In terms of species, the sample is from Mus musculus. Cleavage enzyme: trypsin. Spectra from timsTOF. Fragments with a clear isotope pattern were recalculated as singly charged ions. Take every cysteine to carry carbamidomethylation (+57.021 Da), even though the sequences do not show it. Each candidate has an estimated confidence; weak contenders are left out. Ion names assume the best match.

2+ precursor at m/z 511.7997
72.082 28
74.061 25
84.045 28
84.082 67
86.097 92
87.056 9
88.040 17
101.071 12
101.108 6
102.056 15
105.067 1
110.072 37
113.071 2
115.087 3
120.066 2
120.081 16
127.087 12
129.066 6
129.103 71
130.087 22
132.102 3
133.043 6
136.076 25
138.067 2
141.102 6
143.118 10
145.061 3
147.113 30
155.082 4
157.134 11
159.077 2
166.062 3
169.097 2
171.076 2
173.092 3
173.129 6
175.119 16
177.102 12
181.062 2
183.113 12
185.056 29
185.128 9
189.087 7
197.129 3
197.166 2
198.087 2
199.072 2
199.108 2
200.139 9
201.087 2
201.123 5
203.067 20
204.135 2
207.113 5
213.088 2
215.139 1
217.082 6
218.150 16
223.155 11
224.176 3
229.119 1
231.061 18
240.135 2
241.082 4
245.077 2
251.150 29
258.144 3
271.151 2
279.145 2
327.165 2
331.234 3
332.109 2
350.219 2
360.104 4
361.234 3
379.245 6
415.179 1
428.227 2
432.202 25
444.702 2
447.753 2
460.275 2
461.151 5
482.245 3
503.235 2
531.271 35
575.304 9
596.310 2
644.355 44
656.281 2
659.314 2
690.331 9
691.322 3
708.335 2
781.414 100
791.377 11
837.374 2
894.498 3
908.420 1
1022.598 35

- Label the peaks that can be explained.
  - immonium V, 72.082
- immonium K-NH3, 84.082
- immonium L/I, 86.097
- a_1, 101.108
- immonium H, 110.072
- immonium C(cam), 133.043
- y_1, 175.119
- b_2-H2O, 224.176
- internal-HLV, 350.219
- b_3-H2O, 361.234
- b_3, 379.245
- y_3-NH3, 415.179
- y_3, 432.202
- y_7++, 447.753
- y_4, 531.271
- y_5, 644.355
- y_6, 781.414
- y_7, 894.498
- p, 1022.598

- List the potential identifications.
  {"KIHLVPCR": "confident"}